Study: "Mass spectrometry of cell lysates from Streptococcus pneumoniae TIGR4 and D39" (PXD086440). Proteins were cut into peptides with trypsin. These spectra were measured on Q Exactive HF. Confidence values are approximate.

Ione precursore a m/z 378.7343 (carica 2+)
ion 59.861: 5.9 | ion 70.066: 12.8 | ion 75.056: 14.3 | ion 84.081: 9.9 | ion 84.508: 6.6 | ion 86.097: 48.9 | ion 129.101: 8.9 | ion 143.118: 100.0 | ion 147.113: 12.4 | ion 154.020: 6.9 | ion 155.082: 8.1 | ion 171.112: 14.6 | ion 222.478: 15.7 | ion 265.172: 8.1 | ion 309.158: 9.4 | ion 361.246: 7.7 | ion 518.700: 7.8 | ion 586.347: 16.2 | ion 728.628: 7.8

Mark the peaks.
147.11 y1 +K, 361.25 y3 +TI, 265.17 y5^2 +PA, 586.35 y6 +G, 171.11 b2 +GI, 129.10 y1-H2O, 143.12 a2, 155.08 GP internal, 70.07 imm. P, 84.08 imm. K-NH3, 86.10 imm. L/I

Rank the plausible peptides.
GIGPATIK
Chance of being right: 0.98

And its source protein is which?
Helicase (SPD_0490, A0A0H2ZMK3, Streptococcus pneumoniae), residues 114 to 121.